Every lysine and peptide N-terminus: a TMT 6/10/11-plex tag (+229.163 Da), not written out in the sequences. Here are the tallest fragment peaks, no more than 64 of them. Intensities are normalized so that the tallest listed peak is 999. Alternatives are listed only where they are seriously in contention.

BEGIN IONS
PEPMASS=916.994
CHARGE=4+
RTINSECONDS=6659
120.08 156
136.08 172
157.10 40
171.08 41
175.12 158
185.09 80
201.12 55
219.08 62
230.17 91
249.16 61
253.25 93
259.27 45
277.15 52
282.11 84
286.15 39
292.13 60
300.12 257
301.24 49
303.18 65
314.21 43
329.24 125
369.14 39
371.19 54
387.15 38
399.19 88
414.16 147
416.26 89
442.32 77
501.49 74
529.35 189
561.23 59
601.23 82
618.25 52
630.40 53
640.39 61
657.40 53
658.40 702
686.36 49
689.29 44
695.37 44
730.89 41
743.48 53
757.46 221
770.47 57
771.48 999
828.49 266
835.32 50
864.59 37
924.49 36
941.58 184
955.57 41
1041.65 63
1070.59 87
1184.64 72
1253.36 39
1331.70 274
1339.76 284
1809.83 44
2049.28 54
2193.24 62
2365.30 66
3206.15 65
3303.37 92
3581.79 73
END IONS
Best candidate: VISELPSDNFGAYIISMATSPSDVLAVELLQR
Match confidence: 0.95
Modifications: only the fixed ones | Calculated mass: 3663.9273 Da | Backbone bonds with an ion: 15 of 31 | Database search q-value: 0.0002 | Protein: phosphoenolpyruvate carboxylase (KIW84_057628, A0A9D4X3N5) | Taxon: Pisum sativum | Precursor neutral mass: 3663.947 Da | Residues the ladder does not order: S3-E4, P6-S7, G11-S20, P21-V24, V27-L29
Explained peaks: imm. F 120.08, imm. Y 136.08, internal PS-CO 157.10, y1 175.12, internal PS 185.09, internal IS 201.12, internal SM 219.08, whole tag 230.17, internal YI-CO 249.16, internal YI 277.15, internal PSD-H2O 282.11, y2-NH3 286.15, internal GAY 292.13, internal PSD 300.12, a1 301.24, y2 303.18, internal IIS 314.21, b1 329.24, internal SPSD 387.15, internal PSDV 399.19, internal PSDN 414.16, y3 416.26, b2 442.32, internal PSDNF 561.23, internal PSDNFG 618.25, a4 630.40, b4-H2O 640.39, b4 658.40, a5 743.48, y6 757.46, b5 771.48, y7 828.49, y8 941.58, b7 955.57, b8 1070.59, b9 1184.64, b10 1331.70, y12 1339.76

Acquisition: The origin of the sample is Lathyrus oleraceus subsp. oleraceus. Sample details: material: seed protein isolate. The protein sample was treated with trypsin for digestion. Analysis was carried out on Q Exactive.